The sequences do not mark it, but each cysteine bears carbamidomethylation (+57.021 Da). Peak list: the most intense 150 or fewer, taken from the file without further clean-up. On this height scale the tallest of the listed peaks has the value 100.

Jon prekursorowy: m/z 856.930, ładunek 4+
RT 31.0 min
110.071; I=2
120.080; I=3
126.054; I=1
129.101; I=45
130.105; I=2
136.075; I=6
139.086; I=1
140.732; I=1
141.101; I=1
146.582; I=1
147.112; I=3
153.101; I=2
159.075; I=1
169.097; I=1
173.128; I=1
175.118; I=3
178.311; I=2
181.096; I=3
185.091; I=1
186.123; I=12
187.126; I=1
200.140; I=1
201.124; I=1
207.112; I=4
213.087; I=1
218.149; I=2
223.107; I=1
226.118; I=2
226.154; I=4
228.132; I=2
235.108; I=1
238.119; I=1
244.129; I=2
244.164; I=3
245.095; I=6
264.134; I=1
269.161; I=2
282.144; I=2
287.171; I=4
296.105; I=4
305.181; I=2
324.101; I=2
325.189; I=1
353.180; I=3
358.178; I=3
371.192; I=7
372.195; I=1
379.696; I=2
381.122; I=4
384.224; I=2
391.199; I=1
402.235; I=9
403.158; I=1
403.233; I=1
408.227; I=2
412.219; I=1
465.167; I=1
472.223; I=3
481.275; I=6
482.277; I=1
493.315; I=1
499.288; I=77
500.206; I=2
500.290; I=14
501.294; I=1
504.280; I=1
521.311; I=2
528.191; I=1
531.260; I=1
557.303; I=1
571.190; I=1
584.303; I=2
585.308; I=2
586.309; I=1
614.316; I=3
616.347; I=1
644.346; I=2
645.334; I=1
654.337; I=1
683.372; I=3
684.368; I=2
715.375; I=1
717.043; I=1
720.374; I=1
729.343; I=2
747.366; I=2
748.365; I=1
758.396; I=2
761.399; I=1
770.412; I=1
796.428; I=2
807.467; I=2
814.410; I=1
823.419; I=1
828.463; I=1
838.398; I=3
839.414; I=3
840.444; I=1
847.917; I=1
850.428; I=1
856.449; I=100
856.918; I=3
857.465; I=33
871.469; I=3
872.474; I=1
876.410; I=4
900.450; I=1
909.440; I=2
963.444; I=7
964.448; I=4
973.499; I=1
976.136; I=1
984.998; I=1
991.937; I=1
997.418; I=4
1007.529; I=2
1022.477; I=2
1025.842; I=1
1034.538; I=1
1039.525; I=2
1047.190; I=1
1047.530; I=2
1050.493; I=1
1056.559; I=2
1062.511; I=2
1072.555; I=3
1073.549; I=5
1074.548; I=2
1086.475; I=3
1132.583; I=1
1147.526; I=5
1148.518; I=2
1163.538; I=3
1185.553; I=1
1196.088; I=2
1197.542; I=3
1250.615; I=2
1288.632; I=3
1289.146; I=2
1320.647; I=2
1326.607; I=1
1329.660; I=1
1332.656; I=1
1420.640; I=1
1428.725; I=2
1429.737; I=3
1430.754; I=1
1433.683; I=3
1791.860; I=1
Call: TGKPM[Oxidation]INLYTDKDTGKPKGEATVSFDDPPSAK (prob. 99%)
Modified residues: oxidation on M5; Chemical formula: C149H238N38O52S; Calculated monoisotopic mass: 3423.6868 Da; Matched intensity: 50%; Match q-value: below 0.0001; Source protein: TATA-binding protein-associated factor 2N (TAF15, Q92804); Taxon: Homo sapiens
Fragment matches: 120.08 Imm-F, 129.10 y1-18, 130.11 y1-18 13C, 136.08 Imm-Y, 147.11 y1, 159.08 b2, 185.09 internal PS, 186.12 internal GK, 187.13 internal GK 13C, 200.14 y2-18, 201.12 y2-17, 207.11 internal SF-28, 213.09 internal DP, 218.15 y2, 226.15 internal KP, 235.11 internal SF, 244.13 internal DK, 245.10 internal PM[Oxidation], 264.13 internal PPS-18, 269.16 b3-18, 282.14 internal PPS, 287.17 b3, 305.18 y3, 353.18 internal PPSA, 358.18 internal PM[Oxidation]I, 379.70 b7^2+, 384.22 b4, 391.20 internal NLY, 402.24 y4, 412.22 internal PKGE, 472.22 internal PM[Oxidation]IN, 481.28 y5-18, 482.28 y5-18 13C, 499.29 y5, 500.29 y5 13C, 501.29 y5 13C2, 504.28 internal INLY, 531.26 b5, 584.30 internal PKGEAT, 585.31 internal PM[Oxidation]INL, 586.31 internal PM[Oxidation]INL 13C, 614.32 y6, 616.35 a6, 644.35 b6, 729.34 y7, 747.37 b13^2+, 748.37 internal PM[Oxidation]INLY, 758.40 b7, 807.47 b8-64, 814.41 y16-18^2+, 823.42 y16^2+, 850.43 b24^3+, 871.47 b8, 872.47 b8 13C, 876.41 y8, 963.44 y9, 964.45 y9 13C, 976.14 b27^3+, 1034.54 b9, 1062.51 y10, 1163.54 y11, 1196.09 y23^2+, 1250.62 b11, 1420.64 y14, 1429.74 b13-64

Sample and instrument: Species: Homo sapiens. Sample conditions: strain: HEK293T; material: cells; genotype: control vector; treatment: control (empty vector); extract: anti-Flag immunoprecipitation. The peptides result from digestion with trypsin. Acquisition details: instrument Orbitrap Fusion Lumos, fragmentation HCD.